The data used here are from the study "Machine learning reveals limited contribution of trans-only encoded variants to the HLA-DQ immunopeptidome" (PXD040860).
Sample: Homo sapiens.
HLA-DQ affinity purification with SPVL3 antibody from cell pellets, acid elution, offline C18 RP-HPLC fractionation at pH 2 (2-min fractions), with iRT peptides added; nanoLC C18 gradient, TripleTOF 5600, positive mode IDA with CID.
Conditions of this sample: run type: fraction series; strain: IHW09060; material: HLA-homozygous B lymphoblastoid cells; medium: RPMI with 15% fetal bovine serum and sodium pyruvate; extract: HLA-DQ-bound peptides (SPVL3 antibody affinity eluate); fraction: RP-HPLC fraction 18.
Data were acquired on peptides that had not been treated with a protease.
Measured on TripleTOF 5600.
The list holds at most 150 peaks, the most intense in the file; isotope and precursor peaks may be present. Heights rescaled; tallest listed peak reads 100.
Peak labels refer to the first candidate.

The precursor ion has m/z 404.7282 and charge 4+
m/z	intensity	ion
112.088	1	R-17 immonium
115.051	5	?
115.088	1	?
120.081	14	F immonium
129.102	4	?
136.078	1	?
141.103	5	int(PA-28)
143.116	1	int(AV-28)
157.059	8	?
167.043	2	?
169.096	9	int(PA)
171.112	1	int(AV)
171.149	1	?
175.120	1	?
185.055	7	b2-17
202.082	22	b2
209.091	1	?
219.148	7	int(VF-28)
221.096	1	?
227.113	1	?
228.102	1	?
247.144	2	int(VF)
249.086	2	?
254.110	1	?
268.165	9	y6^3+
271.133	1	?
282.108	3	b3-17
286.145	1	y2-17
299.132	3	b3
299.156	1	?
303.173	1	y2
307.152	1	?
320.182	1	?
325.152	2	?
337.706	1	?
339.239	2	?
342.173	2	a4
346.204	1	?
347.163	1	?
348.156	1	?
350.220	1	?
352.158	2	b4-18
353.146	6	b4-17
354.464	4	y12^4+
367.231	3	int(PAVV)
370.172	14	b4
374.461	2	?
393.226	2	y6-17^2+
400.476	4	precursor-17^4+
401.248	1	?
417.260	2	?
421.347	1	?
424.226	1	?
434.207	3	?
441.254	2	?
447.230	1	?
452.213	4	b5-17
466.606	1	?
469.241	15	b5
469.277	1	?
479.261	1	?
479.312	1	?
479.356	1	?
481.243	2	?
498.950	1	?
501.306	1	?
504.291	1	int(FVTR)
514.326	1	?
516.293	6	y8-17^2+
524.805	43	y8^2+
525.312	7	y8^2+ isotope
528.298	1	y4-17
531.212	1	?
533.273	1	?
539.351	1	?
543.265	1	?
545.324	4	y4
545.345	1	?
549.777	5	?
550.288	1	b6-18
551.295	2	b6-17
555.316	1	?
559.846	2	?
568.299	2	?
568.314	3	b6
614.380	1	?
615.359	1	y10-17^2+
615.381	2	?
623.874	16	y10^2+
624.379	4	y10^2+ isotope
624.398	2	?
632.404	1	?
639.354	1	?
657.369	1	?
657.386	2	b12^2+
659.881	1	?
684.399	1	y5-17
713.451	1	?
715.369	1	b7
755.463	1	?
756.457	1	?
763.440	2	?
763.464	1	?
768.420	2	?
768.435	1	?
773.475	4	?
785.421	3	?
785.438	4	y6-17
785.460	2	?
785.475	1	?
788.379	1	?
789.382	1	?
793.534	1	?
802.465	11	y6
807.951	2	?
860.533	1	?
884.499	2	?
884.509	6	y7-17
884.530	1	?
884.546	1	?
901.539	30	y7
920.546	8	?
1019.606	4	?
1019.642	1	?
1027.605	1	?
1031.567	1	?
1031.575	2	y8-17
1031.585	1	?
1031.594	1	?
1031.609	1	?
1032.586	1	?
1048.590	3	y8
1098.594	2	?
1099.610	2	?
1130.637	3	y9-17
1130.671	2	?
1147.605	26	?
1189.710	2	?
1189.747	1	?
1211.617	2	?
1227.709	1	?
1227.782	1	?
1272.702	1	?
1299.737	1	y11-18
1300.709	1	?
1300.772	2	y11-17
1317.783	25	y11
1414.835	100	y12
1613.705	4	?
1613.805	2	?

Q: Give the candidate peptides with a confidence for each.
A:
1) SNPAVVFVTRKNRQ (near certain)